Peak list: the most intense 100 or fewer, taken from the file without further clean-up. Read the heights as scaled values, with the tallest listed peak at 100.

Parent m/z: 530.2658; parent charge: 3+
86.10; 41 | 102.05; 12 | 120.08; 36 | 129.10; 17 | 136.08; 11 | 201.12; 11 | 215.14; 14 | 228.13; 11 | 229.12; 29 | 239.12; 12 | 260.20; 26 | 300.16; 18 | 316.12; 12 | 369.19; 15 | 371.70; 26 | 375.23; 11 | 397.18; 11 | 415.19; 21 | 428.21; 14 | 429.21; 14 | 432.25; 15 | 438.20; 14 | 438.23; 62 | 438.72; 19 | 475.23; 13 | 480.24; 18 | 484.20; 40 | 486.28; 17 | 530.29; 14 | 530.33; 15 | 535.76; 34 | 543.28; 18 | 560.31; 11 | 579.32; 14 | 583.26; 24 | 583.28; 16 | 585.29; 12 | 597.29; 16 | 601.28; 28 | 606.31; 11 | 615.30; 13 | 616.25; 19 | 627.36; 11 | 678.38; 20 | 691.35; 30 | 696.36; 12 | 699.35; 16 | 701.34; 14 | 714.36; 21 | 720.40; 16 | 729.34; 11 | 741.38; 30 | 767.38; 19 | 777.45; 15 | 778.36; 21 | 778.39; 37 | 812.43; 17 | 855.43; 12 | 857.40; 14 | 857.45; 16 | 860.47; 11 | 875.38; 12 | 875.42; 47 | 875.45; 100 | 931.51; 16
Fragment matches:
mz,ion
260.20,y2 +LK
375.23,y3 +D
432.25,y4 +G
560.31,y5 +Q
691.35,y6 +M
778.39,y7 +S
875.42,y8 +P
438.23,y8++
229.12,b2 +VE
300.16,b3 +A
415.19,b4 +D
601.28,b6 +VS
714.36,b7 +L
129.10,y1-H2O
543.28,y5-NH3
429.21,y8-H2O++
397.18,b4-H2O
583.28,b6-H2O
696.36,b7-H2O
201.12,a2
616.25,internal-PSMQGD
86.10,immonium L/I
102.05,immonium E
Best candidate: VEADVSLPSMQGDLK [99%]
Mods: none; Molecular formula: C67H113N17O25S; Monoisotopic mass: 1587.7814 Da; Mass error: -3.7 ppm; Intensity explained: 40%; Bond coverage: 11 of 14; Species: Homo sapiens

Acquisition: The sample was sourced from Homo sapiens. Proteins were proteolysed with trypsin. The mass spectrometer was TripleTOF 5600.